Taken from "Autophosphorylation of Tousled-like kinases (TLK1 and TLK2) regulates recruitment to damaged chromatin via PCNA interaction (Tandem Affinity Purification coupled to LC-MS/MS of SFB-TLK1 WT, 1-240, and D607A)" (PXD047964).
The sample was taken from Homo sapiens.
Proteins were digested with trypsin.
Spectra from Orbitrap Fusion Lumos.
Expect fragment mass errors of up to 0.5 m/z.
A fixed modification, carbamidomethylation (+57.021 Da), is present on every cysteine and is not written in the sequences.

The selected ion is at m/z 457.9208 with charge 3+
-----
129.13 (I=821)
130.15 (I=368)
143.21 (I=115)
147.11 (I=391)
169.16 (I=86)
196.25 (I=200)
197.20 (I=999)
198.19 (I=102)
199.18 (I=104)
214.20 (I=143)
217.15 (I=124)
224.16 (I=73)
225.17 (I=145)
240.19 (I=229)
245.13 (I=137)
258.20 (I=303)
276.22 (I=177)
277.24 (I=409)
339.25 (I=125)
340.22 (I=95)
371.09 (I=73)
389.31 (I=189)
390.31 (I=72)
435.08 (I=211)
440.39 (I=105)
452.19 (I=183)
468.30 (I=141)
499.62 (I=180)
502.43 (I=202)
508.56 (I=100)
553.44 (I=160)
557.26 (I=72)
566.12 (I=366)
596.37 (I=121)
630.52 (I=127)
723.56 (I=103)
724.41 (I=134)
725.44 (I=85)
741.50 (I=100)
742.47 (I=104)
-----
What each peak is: y1 147.11 | y2 276.22 | y3 389.31 | y4 502.43 | y5 630.52 | y8 2+ 508.56 | y9 2+ 566.12 | b6 742.47 | y1-H2O 129.13 | y2-H2O 258.20 | y6-NH3 741.50 | b2-H2O 224.16 | b2-NH3 225.17 | b3-H2O 339.25 | b4-H2O 468.30 | b5-H2O 596.37 | b6-H2O 724.41 | a2 214.20 | prec-H2O 3+ 452.19
Candidates, best first:
  QIDEQQKLLEK	0.99
Elemental formula: C59H102N16O21
Calculated mass: 1370.7405 Da
Error: +0.0 ppm
Measured neutral mass: 1370.741 Da